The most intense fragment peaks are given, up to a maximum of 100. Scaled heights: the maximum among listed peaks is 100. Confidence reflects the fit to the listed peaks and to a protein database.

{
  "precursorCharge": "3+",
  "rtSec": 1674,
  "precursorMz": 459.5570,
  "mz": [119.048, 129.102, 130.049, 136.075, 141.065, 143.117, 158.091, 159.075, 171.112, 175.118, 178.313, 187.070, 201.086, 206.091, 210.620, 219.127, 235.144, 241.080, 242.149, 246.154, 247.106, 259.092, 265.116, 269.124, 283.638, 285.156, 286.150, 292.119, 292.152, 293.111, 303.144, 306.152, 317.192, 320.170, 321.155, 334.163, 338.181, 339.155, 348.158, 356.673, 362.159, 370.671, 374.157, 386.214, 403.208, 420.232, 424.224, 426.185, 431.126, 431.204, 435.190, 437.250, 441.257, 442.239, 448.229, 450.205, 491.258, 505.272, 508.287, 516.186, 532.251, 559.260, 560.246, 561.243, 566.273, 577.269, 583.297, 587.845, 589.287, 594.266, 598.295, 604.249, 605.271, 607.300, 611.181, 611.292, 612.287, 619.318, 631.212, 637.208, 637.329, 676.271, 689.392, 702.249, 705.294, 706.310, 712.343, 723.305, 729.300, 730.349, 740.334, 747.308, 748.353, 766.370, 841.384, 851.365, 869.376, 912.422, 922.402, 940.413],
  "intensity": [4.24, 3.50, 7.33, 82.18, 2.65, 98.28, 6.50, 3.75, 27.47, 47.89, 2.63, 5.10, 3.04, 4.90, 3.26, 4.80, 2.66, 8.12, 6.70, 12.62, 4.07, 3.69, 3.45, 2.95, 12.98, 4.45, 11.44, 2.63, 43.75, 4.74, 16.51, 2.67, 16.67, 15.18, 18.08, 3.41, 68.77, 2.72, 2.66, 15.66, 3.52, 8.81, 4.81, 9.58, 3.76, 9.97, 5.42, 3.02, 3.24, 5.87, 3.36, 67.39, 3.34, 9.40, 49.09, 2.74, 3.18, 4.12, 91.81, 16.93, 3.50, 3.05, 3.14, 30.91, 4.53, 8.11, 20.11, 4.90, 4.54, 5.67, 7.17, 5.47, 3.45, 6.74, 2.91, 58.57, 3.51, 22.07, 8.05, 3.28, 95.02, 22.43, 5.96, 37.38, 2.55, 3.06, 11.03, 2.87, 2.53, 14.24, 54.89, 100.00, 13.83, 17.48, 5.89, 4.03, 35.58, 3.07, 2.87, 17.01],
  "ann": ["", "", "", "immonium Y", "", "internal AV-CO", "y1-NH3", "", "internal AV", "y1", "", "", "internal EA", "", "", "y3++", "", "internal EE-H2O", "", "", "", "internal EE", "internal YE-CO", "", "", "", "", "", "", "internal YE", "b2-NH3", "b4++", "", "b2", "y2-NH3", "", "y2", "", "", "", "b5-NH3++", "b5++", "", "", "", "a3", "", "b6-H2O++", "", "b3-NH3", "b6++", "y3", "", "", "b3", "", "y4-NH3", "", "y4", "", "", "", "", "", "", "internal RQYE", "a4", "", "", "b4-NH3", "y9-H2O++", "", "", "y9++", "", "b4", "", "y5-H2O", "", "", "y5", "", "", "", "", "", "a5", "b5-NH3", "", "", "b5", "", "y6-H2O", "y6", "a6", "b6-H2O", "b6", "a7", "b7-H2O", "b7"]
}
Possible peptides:
* YRQYEEAVYR (prob. 0.99)
Modifications: none
Elemental formula: C62H89N17O19
Theoretical neutral mass: 1375.6521 Da
Bonds covered: 9 of 9
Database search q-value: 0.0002
Measured neutral mass: 1375.649 Da
Residues whose order the peaks leave open: none

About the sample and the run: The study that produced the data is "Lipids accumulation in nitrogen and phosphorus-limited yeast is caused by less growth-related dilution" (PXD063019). Species in the dataset: Yarrowia lipolytica and Rhodotorula toruloides. Conditions of this sample: strain: IFO0880; material: cells; method: label-free data-dependent acquisition, Orbitrap Fusion Lumos. The enzyme used for digestion was trypsin. These are HCD spectra.